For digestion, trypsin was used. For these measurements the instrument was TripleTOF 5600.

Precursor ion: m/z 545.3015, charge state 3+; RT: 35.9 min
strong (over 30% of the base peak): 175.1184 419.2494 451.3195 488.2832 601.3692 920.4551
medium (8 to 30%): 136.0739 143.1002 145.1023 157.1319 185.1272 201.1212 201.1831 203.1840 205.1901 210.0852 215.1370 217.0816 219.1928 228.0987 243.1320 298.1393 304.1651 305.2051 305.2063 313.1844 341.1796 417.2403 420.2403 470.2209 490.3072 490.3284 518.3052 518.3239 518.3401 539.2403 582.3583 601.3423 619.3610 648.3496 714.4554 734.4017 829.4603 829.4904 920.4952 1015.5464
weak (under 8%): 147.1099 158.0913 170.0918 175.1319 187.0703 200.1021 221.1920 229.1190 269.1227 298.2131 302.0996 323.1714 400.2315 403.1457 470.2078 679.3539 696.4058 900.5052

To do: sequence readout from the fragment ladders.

Precursor at m/z 545.3015 and 3+, hence neutral mass 1632.883 Da.

From a start of water plus a proton (19.018), the y ions read from the C-terminal end:
y1 175.1184: +156.1006 = R
y2 304.1651: +129.0467 = E
y3 417.2403: +113.0752 = L/I
y4 488.2832: +71.0429 = A
y5 601.3692: +113.0860 = L/I
y6 714.4554: +113.0862 = L/I
y7 829.4904: +115.0350 = D
y9 1015.5464: +186.0560 = a mass that would fit A + D, or E + G
Remainder from the last y ion to MH+: 618.34 = a mass that would fit Q + W, after taking off the terminal +304.21

The b series goes from the N-terminus, and its starting value is a proton (1.007):
b1 419.2494: +418.2421 = N with the terminal +304.21
b2 518.3239: +99.0745 = V
b3 619.3610: +101.0371 = T
b4 734.4017: +115.0407 = D
b6 920.4551: +186.0534 = a mass that would fit A + D, or E + G

Between the cleavages of b 734.4017 and y 829.4904, by the precursor mass: 71.01 = A

The matched peptide is (itraq8)-NVTDADILALER, calculated mass 1632.899 Da. Caveat: nothing in these steps tells L from I.

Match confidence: near certain
Annotation:
175.1184 → y1
304.1651 → y2
417.2403 → y3
488.2832 → y4
601.3692 → y5
714.4554 → y6
829.4904 → y7
900.5052 → y8
1015.5464 → y9
419.2494 → b1
518.3239 → b2
619.3610 → b3
734.4017 → b4
920.4551 → b6
158.0913 → y1-NH3
490.3284 → a2
157.1319 → internal LA-CO
185.1272 → internal LA
187.0703 → internal DA
215.1370 → internal LE-CO
217.0816 → internal TD
229.1190 → internal DI
243.1320 → internal LE
298.2131 → internal ILA
302.0996 → internal DAD
403.1457 → internal TDAD